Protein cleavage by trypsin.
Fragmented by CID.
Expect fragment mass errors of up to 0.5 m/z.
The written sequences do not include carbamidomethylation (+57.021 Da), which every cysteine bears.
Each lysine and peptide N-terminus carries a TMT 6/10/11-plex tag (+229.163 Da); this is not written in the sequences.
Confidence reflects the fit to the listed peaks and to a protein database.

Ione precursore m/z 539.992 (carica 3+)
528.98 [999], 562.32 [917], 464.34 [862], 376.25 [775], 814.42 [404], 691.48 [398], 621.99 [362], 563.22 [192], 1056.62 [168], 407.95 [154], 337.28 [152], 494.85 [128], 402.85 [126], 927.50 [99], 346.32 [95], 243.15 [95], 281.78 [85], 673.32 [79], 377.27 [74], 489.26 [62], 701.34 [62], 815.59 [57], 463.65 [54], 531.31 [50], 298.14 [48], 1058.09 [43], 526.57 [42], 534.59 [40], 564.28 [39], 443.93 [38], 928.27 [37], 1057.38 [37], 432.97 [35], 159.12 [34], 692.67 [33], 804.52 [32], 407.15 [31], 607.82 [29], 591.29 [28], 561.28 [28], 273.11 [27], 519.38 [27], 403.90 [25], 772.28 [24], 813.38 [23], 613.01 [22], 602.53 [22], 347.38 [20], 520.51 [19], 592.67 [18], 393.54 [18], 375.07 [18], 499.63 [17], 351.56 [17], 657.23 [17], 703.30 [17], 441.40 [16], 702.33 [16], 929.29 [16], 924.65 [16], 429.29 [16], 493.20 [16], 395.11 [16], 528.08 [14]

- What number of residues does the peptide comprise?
  The peptide has 10 residues.

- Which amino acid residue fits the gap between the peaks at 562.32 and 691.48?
  The residue matching the gap of 129.16 is glutamate (E), residue mass 129.04.

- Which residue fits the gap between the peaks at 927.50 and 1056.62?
  Spacing 129.12 -> glutamate (E), residue mass 129.04.

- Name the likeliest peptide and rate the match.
  GVISDILEWK (confidence 99%)

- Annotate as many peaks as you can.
  y1+ 376.25; y2+ 562.32; y2++ 281.78; y3+ 691.48; y3++ 346.32; y4+ 804.52; y4++ 402.85; b5+ 701.34; b6+ 814.42; b6++ 407.95; b7+ 927.50; b7++ 464.34; b8+ 1056.62; b8++ 528.98; b9++ 621.99; y3-H2O+ 673.32; y3-H2O++ 337.28; y8-H2O++ 607.82; b9-H2O++ 613.01; W immonium 159.12; y1+ iso1 377.27; y2+ iso1 563.22; y3+ iso1 692.67; b5+ iso1 702.33; b6+ iso1 815.59

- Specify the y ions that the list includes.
  y1, y2, y3 and y4.

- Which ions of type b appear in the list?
  b5, b6, b7, b8 and b9.

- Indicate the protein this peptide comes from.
  Acetyl-CoA carboxylase 2 (ACACB, O00763), residues 2311 to 2320.